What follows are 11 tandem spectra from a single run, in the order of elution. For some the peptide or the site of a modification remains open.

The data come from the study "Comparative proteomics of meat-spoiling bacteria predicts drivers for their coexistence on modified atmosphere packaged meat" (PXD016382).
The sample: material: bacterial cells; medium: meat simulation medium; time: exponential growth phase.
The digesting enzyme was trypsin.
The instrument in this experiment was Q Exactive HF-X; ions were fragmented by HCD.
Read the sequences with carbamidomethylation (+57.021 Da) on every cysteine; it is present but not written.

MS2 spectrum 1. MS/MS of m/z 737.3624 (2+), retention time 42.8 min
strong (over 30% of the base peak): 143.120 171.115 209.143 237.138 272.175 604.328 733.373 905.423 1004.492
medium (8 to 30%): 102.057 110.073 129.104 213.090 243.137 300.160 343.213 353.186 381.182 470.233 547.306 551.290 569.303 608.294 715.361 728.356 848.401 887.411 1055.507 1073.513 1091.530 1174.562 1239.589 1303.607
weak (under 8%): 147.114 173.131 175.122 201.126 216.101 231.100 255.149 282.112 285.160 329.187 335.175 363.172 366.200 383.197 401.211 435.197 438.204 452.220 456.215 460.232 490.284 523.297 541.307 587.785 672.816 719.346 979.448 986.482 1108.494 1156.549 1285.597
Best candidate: GLETS[Dehydrated]VGDEGGFAPR (confidence 0.85); else GLET[Dehydrated]SVGDEGGFAPR (confidence 0.05)
Monoisotopic mass: 1472.6896 Da
From protein: Enolase (eno, A0AAW9JYH5)
Location: 197-211
Assigned peaks under the best match:
  102.057 imm(E)
  143.120 a2
  171.115 b2
  175.122 y1
  213.090 int ET-H2O
  231.100 int ET
  243.137 int LE
  255.149 y2-NH3
  272.175 y2
  300.160 b3
  343.213 y3
  383.197 b4-H2O
  401.211 b4
  452.220 b5-H2O
  470.233 b5
  490.284 y4
  541.307 a6
  547.306 y5
  551.290 b6-H2O
  569.303 b6
  587.785 y12^2+
  604.328 y6
  715.361 y7-H2O
  728.356 precursor-H2O^2+
  733.373 y7
  848.401 y8
  887.411 y9-H2O
  905.423 y9
  986.482 y10-H2O
  1004.492 y10
  1055.507 y11-H2O
  1073.513 y11
  1156.549 y12-H2O
  1174.562 y12
  1285.597 y13-H2O
  1303.607 y13

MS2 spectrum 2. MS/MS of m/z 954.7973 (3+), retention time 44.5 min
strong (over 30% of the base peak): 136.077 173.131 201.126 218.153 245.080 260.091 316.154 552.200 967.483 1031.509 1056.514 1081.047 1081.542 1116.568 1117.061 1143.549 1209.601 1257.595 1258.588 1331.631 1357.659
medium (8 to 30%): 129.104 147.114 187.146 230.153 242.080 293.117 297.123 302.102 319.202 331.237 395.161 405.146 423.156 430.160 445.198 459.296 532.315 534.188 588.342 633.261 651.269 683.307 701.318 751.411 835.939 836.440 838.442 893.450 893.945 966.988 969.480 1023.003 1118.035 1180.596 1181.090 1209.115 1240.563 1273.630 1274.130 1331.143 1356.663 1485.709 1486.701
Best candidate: SLDEGQAVEFDTEEGNRGPQAVNVTKA via the M+1 peak (confidence 0.50); else SLDEGQAVEFDTEEGN[Deamidated]RGPQAVNVTKA (confidence 0.10)
Assigned peaks under the best match:
  173.131 a2
  201.126 b2
  218.153 y2
  302.102 int DEG
  316.154 b3
  319.202 y3
  430.160 int DEGQ
  445.198 b4
  532.315 y5
  683.307 b7-H2O
  701.318 b7
  835.939 y16^2+
  836.440 y16^2+ iso1
  893.450 y17^2+
  893.945 y17^2+ iso1
  966.988 y18^2+
  967.483 y18^2+ iso1
  1023.003 y19-NH3^2+
  1031.509 y19^2+
  1081.047 y20^2+
  1081.542 y20^2+ iso1
  1116.568 y21^2+
  1117.061 y21^2+ iso1
  1180.596 y22^2+
  1181.090 y22^2+ iso1
  1209.115 y23^2+
  1273.630 y24^2+
  1274.130 y24^2+ iso1
  1331.143 y25^2+

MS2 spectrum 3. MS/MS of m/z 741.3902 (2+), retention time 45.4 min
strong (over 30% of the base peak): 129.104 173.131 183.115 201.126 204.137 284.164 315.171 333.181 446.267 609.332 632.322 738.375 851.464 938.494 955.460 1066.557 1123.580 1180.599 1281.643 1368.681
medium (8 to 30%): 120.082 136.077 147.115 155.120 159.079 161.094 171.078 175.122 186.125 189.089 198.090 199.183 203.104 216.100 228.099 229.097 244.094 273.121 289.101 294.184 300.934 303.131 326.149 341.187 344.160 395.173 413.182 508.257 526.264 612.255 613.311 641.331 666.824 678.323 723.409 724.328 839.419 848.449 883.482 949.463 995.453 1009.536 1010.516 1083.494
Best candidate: ISTGGGASLEYLEGK (confidence 0.99)
Monoisotopic mass: 1480.7409 Da
Assigned peaks:
  129.104 y1-H2O
  136.077 imm(Y)
  147.115 y1
  159.079 int TG
  161.094 int ST-CO
  171.078 int ST-H2O
  173.131 a2
  183.115 b2-H2O
  186.125 y2-H2O
  189.089 int ST
  198.090 int TGG-H2O
  201.126 b2
  204.137 y2
  216.100 int TGG
  273.121 int TGGG
  284.164 b3-H2O
  303.131 int STGG
  315.171 y3-H2O
  333.181 y3
  341.187 b4-H2O
  446.267 y4
  526.264 b7-H2O
  609.332 y5
  632.322 y13-H2O^2+
  641.331 y13^2+
  738.375 y6
  851.464 y7
  938.494 y8
  1009.536 y9
  1066.557 y10
  1123.580 y11
  1180.599 y12
  1281.643 y13
  1368.681 y14

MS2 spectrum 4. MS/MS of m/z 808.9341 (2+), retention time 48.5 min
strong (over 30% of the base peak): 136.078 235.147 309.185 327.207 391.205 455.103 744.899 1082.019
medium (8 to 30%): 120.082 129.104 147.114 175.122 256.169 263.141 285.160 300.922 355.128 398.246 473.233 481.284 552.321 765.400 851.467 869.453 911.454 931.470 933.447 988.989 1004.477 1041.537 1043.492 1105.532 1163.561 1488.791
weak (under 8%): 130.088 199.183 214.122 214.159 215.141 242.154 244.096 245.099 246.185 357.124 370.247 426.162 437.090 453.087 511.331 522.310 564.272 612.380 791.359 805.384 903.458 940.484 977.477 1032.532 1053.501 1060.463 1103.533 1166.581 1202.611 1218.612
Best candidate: AAIAALTAGADDALPM[Oxidation]K via the M+1 peak (confidence 0.98)
Monoisotopic mass: 1614.8287 Da
Assigned peaks:
  129.104 y1-H2O
  130.088 y1-NH3
  147.114 y1
  244.096 int GAD
  256.169 b3
  327.207 b4
  370.247 a5
  391.205 y3
  398.246 b5
  511.331 b6
  612.380 b7
  805.384 y7
  869.453 y9-CH4SO
  933.447 y9
  940.484 y10-CH4SO
  1004.477 y10
  1041.537 b12
  1105.532 y11
  1218.612 y12

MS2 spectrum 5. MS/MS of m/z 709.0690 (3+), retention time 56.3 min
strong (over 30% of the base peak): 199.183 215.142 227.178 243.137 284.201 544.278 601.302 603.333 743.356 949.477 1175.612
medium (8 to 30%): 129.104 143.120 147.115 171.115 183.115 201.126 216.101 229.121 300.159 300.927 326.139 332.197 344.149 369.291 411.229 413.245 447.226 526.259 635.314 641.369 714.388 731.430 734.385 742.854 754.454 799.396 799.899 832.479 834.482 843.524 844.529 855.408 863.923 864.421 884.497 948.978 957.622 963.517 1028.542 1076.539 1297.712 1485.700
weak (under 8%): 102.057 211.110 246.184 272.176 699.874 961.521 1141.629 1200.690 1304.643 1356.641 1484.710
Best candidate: EVDISIGKGEIVGLLGPN[Deamidated]GAGK via the M+1 peak (confidence 0.85)
Monoisotopic mass: 2123.1474 Da
From protein: ABC transporter ATP-binding protein (RAK27_10390, A0AAW9K749)
Location: 23-44
Assigned peaks:
  102.057 a1
  129.104 y1-H2O
  147.115 y1
  201.126 a2
  211.110 b2-H2O
  229.121 b2
  284.201 int GLL
  300.159 int GEI
  326.139 b3-H2O
  332.197 y4
  344.149 b3
  447.226 y5
  526.259 b5-H2O
  544.278 y6
  601.302 y7
  714.388 y8
  834.482 y18^2+
  884.497 y10
  1028.542 b10
  1141.629 b11
  1297.712 b13

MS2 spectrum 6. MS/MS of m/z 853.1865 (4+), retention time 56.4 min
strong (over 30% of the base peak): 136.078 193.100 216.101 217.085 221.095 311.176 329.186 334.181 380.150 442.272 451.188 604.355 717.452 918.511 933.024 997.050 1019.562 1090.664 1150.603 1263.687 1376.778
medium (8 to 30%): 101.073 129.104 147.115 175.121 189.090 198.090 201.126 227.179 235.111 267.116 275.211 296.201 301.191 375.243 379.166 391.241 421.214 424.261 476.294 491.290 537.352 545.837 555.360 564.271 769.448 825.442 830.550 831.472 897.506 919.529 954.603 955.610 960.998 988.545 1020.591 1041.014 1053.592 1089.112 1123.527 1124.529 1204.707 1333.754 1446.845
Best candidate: GYLSQYM[Oxidation]VTDNDKMEAVLENPYILITDKK via the M+2 peak (confidence 0.50); else GYLSQYMVTDNDKM[Oxidation]EAVLENPYILITDKK via the M+2 peak (confidence 0.35)
Assigned peaks under the best match:
  101.073 imm(Q)
  129.104 y1-H2O
  136.078 imm(Y)
  147.115 y1
  193.100 a2
  221.095 b2
  275.211 y2
  311.176 int LSQ-H2O
  329.186 int LSQ
  334.181 b3
  379.166 int SQY
  421.214 b4
  491.290 y4
  545.837 y9^2+
  830.550 y7
  1090.664 y9
  1204.707 y10
  1333.754 y11
  1446.845 y12

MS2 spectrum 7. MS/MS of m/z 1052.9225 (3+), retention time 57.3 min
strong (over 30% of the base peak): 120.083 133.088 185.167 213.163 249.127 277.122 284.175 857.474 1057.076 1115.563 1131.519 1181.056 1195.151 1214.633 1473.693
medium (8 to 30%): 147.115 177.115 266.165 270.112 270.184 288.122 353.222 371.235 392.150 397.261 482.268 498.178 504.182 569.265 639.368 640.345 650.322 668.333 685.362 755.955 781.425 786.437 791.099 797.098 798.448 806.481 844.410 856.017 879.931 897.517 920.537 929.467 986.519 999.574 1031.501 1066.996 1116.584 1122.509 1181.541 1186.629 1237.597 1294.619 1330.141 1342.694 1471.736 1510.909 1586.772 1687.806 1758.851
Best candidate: TADYLIDLGPEGGAGGGTLVAKGTPEEVIKVK via the M+1 peak (confidence 0.30); else PIIRDDRPDLLYPTLESKFNAVVEDIK (confidence 0.10)
Assigned peaks under the best match:
  147.115 y1
  270.112 b3-H2O
  288.122 b3
  755.955 y14^2+
  806.481 y15^2+
  1510.909 y14
  1758.851 b19

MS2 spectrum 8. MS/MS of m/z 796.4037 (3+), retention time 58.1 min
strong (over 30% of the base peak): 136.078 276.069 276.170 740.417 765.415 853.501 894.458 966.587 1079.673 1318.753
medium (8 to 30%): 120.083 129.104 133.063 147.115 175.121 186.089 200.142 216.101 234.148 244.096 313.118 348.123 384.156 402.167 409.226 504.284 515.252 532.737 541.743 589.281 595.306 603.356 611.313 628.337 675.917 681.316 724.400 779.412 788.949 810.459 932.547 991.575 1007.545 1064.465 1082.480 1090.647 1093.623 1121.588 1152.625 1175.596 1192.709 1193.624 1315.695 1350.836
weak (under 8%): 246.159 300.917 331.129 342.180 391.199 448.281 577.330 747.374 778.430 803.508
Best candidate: NGW[Oxidation]GHIAADGSIANLEGLWYAR (confidence 0.35)
Assigned peaks:
  136.078 imm(Y)
  175.121 y1
  244.096 int ADG
  246.159 y2
  331.129 int ADGS
  409.226 y3
  532.737 b11-H2O^2+
  541.743 b11^2+
  589.281 b12-H2O^2+
  595.306 y4
  681.316 b6
  747.374 b15^2+
  765.415 y6
  894.458 y7
  1007.545 y8
  1064.465 b11-H2O
  1082.480 b11
  1121.588 y9
  1175.596 y10-NH3

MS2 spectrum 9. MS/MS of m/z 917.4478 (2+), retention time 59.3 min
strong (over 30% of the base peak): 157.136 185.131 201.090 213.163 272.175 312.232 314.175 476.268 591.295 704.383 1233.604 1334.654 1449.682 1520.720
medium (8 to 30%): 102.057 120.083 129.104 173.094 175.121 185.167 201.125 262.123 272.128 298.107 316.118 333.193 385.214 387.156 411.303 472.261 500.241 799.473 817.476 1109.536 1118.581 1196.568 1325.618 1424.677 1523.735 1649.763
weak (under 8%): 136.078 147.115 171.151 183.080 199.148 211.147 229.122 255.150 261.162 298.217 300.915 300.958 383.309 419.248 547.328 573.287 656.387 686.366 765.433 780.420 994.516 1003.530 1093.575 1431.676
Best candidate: LAEADTDN[Ammonia-loss]GFLLDGFPR (confidence 0.70)
Assigned peaks:
  102.057 imm(E)
  120.083 imm(F)
  157.136 a2
  173.094 int AE-CO
  175.121 y1
  183.080 int AE-H2O
  185.131 b2
  201.090 int AE
  201.125 int LD-CO
  229.122 int LD
  255.150 y2-NH3
  261.162 int FL
  272.128 int AEA
  272.175 y2
  298.107 int EAD-H2O
  314.175 b3
  316.118 int EAD
  385.214 b4
  387.156 int AEAD
  419.248 y3
  476.268 y4
  500.241 b5
  573.287 y5-H2O
  591.295 y5
  686.366 y6-H2O
  704.383 y6
  1118.581 y10
  1233.604 y11
  1334.654 y12
  1431.676 y13-H2O
  1449.682 y13
  1520.720 y14
  1649.763 y15

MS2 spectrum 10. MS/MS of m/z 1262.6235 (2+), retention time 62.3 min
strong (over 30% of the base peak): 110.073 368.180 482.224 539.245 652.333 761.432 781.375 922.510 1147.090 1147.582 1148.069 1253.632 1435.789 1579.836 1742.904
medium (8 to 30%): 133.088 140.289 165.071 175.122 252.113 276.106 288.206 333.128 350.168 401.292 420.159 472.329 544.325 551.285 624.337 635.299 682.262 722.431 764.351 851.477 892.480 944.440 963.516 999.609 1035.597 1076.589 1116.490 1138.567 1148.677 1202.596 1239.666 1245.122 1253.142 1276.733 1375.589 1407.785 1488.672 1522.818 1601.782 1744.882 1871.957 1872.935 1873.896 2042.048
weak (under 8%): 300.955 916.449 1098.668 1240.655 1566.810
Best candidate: MVHNGIEYGDMQLIAESYALLR via the M+1 peak (confidence 0.90)
Monoisotopic mass: 2522.2298 Da
From protein: 6-phosphogluconate dehydrogenase, decarboxylating (gndA, A0AAW9K7Q2)
Location: 185-206
Assigned peaks:
  110.073 imm(H)
  175.122 y1
  252.113 int HN
  288.206 y2
  350.168 b3-H2O
  368.180 b3
  401.292 y3
  472.329 y4
  482.224 b4
  539.245 b5
  624.337 a6
  635.299 b6-NH3
  652.333 b6
  722.431 y6
  764.351 b7-NH3
  781.375 b7
  851.477 y7
  916.449 a8
  922.510 y8
  944.440 b8
  1035.597 y9
  1116.490 b10
  1138.567 y20-NH3^2+
  1147.090 y20^2+
  1147.582 y20^2+ iso1
  1148.677 y10
  1253.142 precursor-H2O^2+
  1253.632 precursor-NH3^2+
  1276.733 y11
  1375.589 b12
  1407.785 y12
  1488.672 b13
  1522.818 y13
  1579.836 y14
  1601.782 b14
  1742.904 y15
  1871.957 y16
  2042.048 y18

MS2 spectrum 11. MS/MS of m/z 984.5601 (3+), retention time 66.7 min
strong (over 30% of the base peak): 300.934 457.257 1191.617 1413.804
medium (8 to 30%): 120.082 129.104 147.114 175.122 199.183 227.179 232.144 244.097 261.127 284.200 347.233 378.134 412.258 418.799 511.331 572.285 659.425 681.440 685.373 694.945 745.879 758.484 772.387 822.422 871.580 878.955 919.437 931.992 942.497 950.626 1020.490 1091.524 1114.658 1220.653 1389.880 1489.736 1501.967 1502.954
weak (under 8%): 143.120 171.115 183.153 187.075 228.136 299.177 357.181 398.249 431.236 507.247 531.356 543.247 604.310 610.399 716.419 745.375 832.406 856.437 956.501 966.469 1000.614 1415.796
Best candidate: VAIAGVVALRPDIIILDEATSM[Oxidation]LDPQGR via the M+2 peak (confidence 0.99)
Monoisotopic mass: 2948.6005 Da
Assigned peaks:
  143.120 a2
  171.115 b2
  175.122 y1
  228.136 int AGV
  232.144 y2
  284.200 b3
  412.258 b5
  457.257 y4
  511.331 b6
  572.285 y5
  610.399 b7
  681.440 b8
  685.373 y6
  694.945 b14^2+
  772.387 y14-H2O^2+
  832.406 y7
  919.437 y8
  950.626 b10
  1020.490 y9
  1091.524 y10
  1501.967 b15